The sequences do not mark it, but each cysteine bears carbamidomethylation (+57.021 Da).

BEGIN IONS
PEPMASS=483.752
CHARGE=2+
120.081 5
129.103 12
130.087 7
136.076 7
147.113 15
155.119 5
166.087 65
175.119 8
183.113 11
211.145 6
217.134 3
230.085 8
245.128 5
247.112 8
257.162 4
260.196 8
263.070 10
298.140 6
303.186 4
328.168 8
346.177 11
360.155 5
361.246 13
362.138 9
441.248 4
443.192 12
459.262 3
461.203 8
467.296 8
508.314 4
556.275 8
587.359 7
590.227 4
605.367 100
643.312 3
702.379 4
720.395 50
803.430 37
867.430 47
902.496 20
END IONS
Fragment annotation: y1 = 147.113 | y2 = 260.196 | y3 = 361.246 | y4 = 508.314 | y5 = 605.367 | y5 2+ = 303.186 | y6 = 720.395 | y7 = 867.430 | b2 = 247.112 | b3 = 362.138 | y1-H2O = 129.103 | y1-NH3 = 130.087 | y5-H2O = 587.359 | y6-H2O = 702.379 | y7-CH4SO = 803.430 | b2-CH4SO = 183.113 | b3-CH4SO = 298.140 | b6-CH4SO = 643.312 | internal PF-CO = 217.134 | internal PF = 245.128 | internal M[+15.9949]D = 263.070 | internal PFT-H2O = 328.168 | internal PFT = 346.177 | internal DPF = 360.155 | internal PFTI = 459.262 | internal DPFT = 461.203 | imm. F = 120.081
Likeliest peptide: VM[+15.9949]DPFTIK 0.99
Mods: oxidation on M2; Monoisotopic mass: 965.4892 Da; Cleavages seen: 7 of 7; Protein: transketolase (LOC113499721, A0A7E5W6G7); Taxon: Trichoplusia ni; Residues the ladder does not order: none

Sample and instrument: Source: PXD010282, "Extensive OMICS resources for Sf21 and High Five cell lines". Species listed for the study: Spodoptera frugiperda and Trichoplusia ni. Recorded for this sample: strain: High Five; material: cells; extract: tryptic peptides, high pH reversed-phase prefractionated; method: MaxQuant Andromeda peak list, HCD FTMS. Cleaved with trypsin. The peak lists were processed by MaxQuant, which moves fragments of known charge to their 1+ m/z.